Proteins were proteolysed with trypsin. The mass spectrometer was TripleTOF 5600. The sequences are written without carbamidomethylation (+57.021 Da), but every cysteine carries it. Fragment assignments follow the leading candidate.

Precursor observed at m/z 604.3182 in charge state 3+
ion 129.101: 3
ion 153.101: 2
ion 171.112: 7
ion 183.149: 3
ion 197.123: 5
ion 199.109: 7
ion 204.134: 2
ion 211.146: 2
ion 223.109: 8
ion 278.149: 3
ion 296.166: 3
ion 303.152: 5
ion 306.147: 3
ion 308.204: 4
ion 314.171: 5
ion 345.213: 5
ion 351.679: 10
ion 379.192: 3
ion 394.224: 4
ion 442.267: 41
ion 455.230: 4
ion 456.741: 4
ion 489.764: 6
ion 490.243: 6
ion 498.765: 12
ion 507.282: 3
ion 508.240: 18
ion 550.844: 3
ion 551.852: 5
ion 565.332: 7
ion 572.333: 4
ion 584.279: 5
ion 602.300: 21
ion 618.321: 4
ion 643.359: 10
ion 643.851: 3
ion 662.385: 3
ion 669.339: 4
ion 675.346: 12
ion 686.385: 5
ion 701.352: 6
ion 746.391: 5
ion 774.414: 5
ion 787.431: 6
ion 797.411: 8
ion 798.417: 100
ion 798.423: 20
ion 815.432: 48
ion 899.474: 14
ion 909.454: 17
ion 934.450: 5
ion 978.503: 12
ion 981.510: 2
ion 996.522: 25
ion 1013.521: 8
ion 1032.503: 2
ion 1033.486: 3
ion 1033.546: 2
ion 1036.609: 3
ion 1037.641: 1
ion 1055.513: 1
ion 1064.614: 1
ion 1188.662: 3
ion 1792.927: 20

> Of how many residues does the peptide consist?
It has 16 residues.

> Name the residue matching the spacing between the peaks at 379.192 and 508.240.
The gap comes to 129.048. The residue that fits is glutamate (E), residue mass 129.043.

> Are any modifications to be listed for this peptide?
Negative.

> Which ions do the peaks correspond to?
y3 = 345.213 | y4 = 442.267 | y5 = 602.300 | y6 = 701.352 | y7 = 798.417 | y8 = 899.474 | y9 = 996.522 | y9++ = 498.765 | b3 = 379.192 | b4 = 508.240 | b5++ = 303.152 | b6++ = 351.679 | b7 = 815.432 | b8++ = 456.741 | b9 = 1013.521 | y1-H2O = 129.101 | y5-H2O = 584.279 | y9-H2O = 978.503 | y9-H2O++ = 489.764 | y9-NH3++ = 490.243 | y11-H2O = 1188.662 | y12-H2O++ = 643.359 | y12-NH3++ = 643.851 | b7-H2O = 797.411 | a2 = 223.109 | a7 = 787.431 | int. PT-CO = 171.112 | int. PL-CO = 183.149 | int. PT = 199.109 | int. PL = 211.146

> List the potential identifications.
SYKEPPLPTPVCPPTK (99%)

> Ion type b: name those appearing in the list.
b3, b4, b5, b6, b7, b8 and b9.

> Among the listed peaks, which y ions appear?
y3, y4, y5, y6, y7, y8 and y9.